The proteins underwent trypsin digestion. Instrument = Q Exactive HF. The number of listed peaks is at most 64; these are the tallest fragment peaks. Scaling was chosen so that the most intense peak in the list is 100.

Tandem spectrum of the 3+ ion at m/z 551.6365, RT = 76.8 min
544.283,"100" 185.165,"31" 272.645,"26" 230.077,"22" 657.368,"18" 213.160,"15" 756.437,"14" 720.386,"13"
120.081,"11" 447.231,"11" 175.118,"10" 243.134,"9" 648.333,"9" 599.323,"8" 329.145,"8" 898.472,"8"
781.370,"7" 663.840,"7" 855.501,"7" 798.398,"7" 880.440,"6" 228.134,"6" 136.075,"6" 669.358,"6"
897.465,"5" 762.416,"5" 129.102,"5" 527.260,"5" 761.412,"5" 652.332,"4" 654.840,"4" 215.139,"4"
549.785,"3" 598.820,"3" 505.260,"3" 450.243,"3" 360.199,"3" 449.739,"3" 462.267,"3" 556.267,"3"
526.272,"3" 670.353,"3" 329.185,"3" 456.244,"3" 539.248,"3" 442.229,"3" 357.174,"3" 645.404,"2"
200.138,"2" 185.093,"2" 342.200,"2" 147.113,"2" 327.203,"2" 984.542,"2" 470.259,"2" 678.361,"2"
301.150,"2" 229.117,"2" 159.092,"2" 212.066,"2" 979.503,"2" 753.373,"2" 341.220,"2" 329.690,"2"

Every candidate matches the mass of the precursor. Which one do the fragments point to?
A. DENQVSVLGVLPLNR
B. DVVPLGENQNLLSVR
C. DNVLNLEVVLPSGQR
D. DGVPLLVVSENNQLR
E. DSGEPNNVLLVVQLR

C fits best. Looking at matched b and y ions, we get 1 for A, 1 for B, 17 for C, 1 for D and 1 for E.

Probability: 0.99
Matched peaks: 175.118 y1; 185.093 int PS; 200.138 int LN-CO; 212.066 b2-H2O; 215.139 int LE-CO; 228.134 int LN; 229.117 int EV; 230.077 b2; 243.134 int LE; 272.645 y5++; 301.150 a3; 327.203 int NVL; 329.145 b3; 329.185 y6++; 341.220 int LNL; 342.200 int LEV; 357.174 int NLE; 360.199 y3; 442.229 b4; 447.231 y4; 456.244 int NLEV; 470.259 int LNLE; 526.272 y5-H2O; 527.260 y5-NH3; 539.248 b5-NH3; 544.283 y5; 556.267 b5; 652.332 b6-NH3; 657.368 y6; 669.358 b6; 756.437 y7; 781.370 b7-NH3; 798.398 b7; 855.501 y8; 880.440 b8-NH3; 897.465 b8; 979.503 b9-NH3; 984.542 y9
Likely also present: LVLEVAQHLGESTVR (3+, m/z 550.98): 213.160 b2; 462.267 y4; 648.333 y6; 761.412 y7; 898.472 y8